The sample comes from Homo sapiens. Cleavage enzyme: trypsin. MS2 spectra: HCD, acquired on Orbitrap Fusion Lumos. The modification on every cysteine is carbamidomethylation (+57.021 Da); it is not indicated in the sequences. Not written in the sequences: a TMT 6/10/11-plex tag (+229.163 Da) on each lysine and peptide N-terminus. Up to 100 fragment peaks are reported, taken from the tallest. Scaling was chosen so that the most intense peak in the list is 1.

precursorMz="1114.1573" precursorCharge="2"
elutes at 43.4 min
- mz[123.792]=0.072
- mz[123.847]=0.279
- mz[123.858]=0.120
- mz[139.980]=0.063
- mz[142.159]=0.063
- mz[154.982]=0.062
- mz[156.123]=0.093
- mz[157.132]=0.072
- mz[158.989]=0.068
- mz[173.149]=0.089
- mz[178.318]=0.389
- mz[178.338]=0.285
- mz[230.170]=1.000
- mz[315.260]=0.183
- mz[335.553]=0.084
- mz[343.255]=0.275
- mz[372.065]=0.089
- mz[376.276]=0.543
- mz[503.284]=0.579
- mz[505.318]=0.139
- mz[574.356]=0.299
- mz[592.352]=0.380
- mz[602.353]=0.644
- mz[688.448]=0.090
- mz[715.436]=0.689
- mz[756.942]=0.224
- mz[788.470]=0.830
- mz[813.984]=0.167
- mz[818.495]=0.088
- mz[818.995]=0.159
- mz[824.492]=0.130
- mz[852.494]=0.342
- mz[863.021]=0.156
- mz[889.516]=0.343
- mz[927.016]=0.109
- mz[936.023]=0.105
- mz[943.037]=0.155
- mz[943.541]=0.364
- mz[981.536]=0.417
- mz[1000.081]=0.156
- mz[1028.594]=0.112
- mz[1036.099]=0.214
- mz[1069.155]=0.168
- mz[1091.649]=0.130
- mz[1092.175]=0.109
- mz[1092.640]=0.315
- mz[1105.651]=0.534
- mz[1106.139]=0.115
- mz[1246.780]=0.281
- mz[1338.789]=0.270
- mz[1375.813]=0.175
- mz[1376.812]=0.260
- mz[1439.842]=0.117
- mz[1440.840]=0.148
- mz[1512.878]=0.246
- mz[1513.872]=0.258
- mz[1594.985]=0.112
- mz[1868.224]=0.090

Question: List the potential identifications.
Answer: LCVLHEKTPVSEK (confidence 99%)

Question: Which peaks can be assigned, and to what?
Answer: 230.170 = tag ion, 315.260 = a1, 343.255 = b1, 376.276 = y1, 503.284 = b2, 505.318 = y2, 574.356 = a3, 592.352 = y3, 602.353 = b3, 715.436 = b4, 756.942 = y9^2+, 788.470 = y5, 818.495 = b10^2+, 818.995 = b10^2+ M+1, 852.494 = b5, 863.021 = y11^2+, 889.516 = y6, 943.037 = y12^2+, 981.536 = b6, 1105.651 = precursor-NH3^2+, 1246.780 = y7, 1338.789 = b7, 1375.813 = y8, 1376.812 = y8 M+1, 1439.842 = b8, 1440.840 = b8 M+1, 1512.878 = y9, 1513.872 = y9 M+1

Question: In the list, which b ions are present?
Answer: b1, b2, b3, b4, b5, b6, b7, b8 and b10.

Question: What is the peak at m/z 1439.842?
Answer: m/z 1439.842, ion b8, the first 8 residues (LCVLHEKT), charge 1+.